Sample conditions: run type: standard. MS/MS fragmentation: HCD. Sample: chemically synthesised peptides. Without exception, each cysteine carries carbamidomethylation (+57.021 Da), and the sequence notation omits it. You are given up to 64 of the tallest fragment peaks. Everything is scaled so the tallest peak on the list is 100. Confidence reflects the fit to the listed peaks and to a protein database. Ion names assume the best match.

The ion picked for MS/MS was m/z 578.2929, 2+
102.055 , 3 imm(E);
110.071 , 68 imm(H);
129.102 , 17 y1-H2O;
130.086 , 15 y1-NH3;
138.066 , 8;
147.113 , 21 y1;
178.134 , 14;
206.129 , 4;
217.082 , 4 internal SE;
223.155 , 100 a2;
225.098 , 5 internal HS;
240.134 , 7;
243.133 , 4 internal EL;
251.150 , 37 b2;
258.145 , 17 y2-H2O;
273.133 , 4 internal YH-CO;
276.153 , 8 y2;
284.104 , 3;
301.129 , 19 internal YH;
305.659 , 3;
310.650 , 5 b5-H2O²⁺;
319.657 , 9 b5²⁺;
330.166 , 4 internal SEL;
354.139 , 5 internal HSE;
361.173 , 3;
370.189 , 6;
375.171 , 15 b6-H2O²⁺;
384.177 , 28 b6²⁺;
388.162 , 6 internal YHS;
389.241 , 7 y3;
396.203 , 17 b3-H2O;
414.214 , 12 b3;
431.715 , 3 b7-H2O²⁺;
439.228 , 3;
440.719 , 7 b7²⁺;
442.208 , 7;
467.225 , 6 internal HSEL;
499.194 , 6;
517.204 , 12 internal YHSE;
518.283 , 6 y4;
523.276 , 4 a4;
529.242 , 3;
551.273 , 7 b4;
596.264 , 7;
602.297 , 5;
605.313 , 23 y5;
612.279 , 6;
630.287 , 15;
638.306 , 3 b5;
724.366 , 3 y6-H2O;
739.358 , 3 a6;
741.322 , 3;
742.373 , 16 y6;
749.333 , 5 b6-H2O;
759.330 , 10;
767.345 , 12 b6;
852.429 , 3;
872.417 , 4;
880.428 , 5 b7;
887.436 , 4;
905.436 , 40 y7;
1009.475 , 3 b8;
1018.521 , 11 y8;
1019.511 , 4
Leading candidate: HIYHSELEK
Assignment confidence: 0.99
Modified residues: none | Molecular formula: C52H78N14O16 | Precursor error: -0.7 ppm | Neutral mass: 1154.571 Da